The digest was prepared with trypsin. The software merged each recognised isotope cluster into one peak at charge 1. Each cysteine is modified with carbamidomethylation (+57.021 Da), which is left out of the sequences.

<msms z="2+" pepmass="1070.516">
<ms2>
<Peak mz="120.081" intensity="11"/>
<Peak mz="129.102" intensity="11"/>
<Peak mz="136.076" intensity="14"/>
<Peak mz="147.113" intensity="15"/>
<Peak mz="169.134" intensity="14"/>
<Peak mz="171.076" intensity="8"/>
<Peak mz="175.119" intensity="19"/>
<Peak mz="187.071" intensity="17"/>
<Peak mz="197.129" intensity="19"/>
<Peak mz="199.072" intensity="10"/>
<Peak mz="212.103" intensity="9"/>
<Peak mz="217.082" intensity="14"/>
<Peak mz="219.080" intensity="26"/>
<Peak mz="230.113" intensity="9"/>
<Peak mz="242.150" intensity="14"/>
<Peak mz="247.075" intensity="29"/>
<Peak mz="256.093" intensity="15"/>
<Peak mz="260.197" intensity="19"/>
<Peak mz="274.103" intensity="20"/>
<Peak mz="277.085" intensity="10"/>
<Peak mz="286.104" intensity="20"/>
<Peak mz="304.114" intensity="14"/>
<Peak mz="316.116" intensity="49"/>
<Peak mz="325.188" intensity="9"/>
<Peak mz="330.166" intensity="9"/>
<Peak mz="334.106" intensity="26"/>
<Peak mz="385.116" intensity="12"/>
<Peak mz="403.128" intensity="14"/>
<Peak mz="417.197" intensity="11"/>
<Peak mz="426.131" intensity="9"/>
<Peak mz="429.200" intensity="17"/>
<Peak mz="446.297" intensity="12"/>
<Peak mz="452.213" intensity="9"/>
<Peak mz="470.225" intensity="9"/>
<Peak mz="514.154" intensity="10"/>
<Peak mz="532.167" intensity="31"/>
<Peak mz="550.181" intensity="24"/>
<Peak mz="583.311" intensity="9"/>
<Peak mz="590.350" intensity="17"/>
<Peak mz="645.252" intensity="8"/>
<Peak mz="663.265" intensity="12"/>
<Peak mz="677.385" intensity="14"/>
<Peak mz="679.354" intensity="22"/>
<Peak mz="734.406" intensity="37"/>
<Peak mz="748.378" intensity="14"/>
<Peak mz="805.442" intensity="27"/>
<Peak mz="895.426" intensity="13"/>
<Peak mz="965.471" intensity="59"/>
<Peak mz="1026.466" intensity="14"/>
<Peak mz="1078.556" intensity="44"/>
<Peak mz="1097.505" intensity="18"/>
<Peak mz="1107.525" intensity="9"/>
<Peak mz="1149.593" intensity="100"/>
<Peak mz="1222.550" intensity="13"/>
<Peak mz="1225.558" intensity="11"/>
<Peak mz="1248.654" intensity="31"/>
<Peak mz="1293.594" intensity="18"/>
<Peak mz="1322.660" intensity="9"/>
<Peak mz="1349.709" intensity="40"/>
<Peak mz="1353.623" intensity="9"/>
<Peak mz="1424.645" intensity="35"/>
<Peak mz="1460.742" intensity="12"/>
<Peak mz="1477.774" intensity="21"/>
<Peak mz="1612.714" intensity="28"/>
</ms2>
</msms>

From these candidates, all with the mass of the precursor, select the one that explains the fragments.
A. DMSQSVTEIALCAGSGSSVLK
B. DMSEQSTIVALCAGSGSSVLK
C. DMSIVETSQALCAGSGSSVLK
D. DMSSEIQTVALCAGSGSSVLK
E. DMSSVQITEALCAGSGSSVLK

Which one? D, DMSSEIQTVALCAGSGSSVLK. The b and y ions that match come to 12 for A, 13 for B, 12 for C, 17 for D and 12 for E.

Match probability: 99%
Peaks accounted for: {"129.102": "y1-H2O", "147.113": "y1", "199.072": "internal SE-H2O", "212.103": "internal QT-H2O", "217.082": "internal SE", "219.080": "a2", "230.113": "internal QT", "242.150": "internal IQ", "247.075": "b2", "260.197": "y2", "286.104": "internal SSE-H2O", "304.114": "internal SSE", "330.166": "internal SEI", "334.106": "b3", "403.128": "b4-H2O", "417.197": "internal SSEI", "446.297": "y4", "532.167": "b5-H2O", "550.181": "b5", "590.350": "y6", "645.252": "b6-H2O", "663.265": "b6", "677.385": "y7", "734.406": "y8", "805.442": "y9", "965.471": "y10", "1078.556": "y11", "1149.593": "y12", "1248.654": "y13", "1349.709": "y14", "1460.742": "y15-NH3", "1477.774": "y15"}